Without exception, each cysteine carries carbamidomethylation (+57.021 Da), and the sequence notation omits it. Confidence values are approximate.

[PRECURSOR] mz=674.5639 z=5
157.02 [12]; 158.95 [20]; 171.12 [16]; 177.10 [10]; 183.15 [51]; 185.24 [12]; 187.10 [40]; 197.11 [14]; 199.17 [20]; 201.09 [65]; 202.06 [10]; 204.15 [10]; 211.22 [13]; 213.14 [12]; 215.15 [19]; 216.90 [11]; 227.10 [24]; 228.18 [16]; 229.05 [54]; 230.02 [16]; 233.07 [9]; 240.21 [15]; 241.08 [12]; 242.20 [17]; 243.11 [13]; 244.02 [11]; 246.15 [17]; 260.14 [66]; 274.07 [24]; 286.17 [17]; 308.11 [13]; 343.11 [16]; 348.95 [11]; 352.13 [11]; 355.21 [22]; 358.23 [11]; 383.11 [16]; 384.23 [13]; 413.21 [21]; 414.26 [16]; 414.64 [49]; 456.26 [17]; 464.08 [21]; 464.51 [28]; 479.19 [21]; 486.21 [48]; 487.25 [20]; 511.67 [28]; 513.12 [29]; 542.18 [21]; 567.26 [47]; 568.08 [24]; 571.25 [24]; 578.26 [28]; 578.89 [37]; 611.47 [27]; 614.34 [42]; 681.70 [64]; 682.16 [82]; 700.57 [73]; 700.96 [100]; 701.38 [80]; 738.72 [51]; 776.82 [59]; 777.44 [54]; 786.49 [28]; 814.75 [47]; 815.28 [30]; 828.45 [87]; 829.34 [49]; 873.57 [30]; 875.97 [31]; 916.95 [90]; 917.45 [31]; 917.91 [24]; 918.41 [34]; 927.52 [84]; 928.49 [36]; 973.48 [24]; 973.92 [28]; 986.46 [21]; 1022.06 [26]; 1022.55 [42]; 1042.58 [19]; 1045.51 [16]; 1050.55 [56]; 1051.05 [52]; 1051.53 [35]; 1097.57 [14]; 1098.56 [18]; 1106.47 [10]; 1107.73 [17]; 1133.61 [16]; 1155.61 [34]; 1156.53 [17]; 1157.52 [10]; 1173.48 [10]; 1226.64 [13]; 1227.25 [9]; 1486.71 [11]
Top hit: LGKN(deam)GVEEVLDLGPLSDFEKEGLEALKPELK selected as M+1
Posterior probability: 90%
Chemical formula: C151H247N35O51
Intensity explained: 39%
Bonds covered: 13 of 30
Order taken from the database: L1-G2, K3-E8, V9-D11, D17-K20, G22-L26, P28-E29, L30-K31
Fragment matches: y2 260.14, y4 486.21, y5 614.34, y10 1097.57, y11 1226.64, y15^2 873.57, y16^2 916.95, y17^2 973.92, y18^2 1022.06, y18^3 681.70, y19^2 1050.55, y19^3 700.96, y20^3 738.72, b2 171.12, b8 828.45, b8^2 414.64, b11 1155.61, b11^2 578.26, y2-H2O 242.20, b9^2 or y8^2 464.51, y21^3 or b22^3 776.82, y22^3 or b23^3 814.75, y8 or b9 927.52, y4 isotope 487.25, b8 isotope 829.34, b11 isotope 1156.53

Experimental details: The biological source of the sample is Arabidopsis thaliana. Protein cleavage by trypsin. Measurements were performed with Orbitrap Fusion as the instrument. Fragment tolerance: 0.5 m/z.